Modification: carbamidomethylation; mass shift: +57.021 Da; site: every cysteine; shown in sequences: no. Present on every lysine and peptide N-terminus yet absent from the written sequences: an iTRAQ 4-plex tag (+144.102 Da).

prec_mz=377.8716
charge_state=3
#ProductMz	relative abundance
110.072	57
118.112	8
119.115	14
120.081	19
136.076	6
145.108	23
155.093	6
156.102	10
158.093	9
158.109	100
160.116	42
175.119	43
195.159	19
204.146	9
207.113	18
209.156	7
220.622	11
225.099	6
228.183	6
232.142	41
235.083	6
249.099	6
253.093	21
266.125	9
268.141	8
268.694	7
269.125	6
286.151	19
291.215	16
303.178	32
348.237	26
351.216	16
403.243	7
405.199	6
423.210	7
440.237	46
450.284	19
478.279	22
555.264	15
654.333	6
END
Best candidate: SFVVDHQR
Chance of being right: 0.99
Elemental formula: C47[13C]3H78N15[15N]O14 | Explained intensity: 57% | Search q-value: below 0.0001 | Protein: Serine palmitoyltransferase 1 (Sptlc1, O35704) | Protein positions: 322-329 | Organism: Mus musculus | Order taken from the database: F2-V3
Matched peaks: 110.072 H immonium, 120.081 F immonium, 145.108 whole tag, 158.093 y1-NH3, 175.119 y1, 204.146 a1, 220.622 y3 2+, 225.099 int DH-CO, 232.142 b1, 253.093 int DH, 266.125 int HQ, 286.151 y2-NH3, 303.178 y2, 351.216 a2, 423.210 y3-NH3, 440.237 y3, 450.284 a3, 478.279 b3, 555.264 y4, 654.333 y5

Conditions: Sample source (organism): Mus musculus. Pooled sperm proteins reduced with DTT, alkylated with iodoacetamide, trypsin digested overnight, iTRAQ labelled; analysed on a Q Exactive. Sample conditions: material: sperm; itraq mix: Cmtm4 knockout and wild type. Peptides were generated by digestion with trypsin. Spectra from Q Exactive.